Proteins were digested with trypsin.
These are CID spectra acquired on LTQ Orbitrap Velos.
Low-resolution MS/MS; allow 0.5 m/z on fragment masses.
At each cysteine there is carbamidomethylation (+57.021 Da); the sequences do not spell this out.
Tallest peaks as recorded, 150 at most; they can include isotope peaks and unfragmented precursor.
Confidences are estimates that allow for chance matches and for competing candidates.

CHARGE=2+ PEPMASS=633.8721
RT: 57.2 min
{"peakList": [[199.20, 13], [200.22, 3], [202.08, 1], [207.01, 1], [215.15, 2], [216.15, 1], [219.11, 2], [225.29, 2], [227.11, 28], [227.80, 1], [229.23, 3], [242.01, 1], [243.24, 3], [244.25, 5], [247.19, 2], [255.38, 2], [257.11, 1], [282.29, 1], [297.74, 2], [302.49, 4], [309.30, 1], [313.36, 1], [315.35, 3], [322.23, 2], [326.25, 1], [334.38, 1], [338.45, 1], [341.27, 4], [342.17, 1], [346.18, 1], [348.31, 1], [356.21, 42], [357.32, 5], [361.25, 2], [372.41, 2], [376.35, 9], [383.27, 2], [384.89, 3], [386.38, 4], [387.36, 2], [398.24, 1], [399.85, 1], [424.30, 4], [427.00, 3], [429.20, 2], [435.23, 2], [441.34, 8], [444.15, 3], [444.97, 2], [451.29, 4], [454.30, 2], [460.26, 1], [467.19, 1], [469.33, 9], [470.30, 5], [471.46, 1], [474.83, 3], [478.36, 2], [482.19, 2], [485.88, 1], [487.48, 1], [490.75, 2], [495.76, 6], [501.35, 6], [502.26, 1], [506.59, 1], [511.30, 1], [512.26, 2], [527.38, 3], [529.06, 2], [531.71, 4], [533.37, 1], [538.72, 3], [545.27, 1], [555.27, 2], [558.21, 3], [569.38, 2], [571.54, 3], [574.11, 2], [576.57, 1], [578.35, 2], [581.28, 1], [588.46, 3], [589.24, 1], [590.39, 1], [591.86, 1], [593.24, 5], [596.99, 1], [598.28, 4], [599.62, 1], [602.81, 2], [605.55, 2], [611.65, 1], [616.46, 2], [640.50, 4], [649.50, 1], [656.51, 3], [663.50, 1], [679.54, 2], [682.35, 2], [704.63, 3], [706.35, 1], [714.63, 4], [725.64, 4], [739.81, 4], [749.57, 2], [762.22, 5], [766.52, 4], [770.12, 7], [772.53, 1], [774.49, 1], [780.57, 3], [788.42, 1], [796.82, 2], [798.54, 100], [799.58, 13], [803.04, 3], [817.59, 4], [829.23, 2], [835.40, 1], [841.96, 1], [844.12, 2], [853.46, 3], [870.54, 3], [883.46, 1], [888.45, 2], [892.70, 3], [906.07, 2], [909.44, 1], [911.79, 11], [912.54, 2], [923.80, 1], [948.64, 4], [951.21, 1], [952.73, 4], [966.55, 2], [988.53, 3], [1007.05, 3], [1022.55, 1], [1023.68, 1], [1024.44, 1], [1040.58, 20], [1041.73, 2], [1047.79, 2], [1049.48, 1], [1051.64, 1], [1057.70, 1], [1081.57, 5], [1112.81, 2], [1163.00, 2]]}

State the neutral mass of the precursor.
Multiplying (m/z − 1.00728) by 2 gives a neutral mass of 1265.730 Da.

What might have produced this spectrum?
LIEIPLSGEAPK
Probability: 90%

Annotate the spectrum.
| m/z | ion |
|---|---|
| 244.25 | y2 |
| 315.35 | y3 |
| 501.35 | y5 |
| 798.54 | y8 |
| 1040.58 | y10 |
| 356.21 | b3 |
| 469.33 | b4 |
| 679.54 | b6 |
| 766.52 | b7 |
| 780.57 | y8-H2O |
| 451.29 | b4-H2O |
| 199.20 | a2 |
| 441.34 | a4 |
| 227.11 | b2 or y2-NH3 |
| 357.32 | b3 M+1 |
| 502.26 | y5 M+1 |
| 799.58 | y8 M+1 |
| 1041.73 | y10 M+1 |

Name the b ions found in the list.
b3, b4, b6 and b7.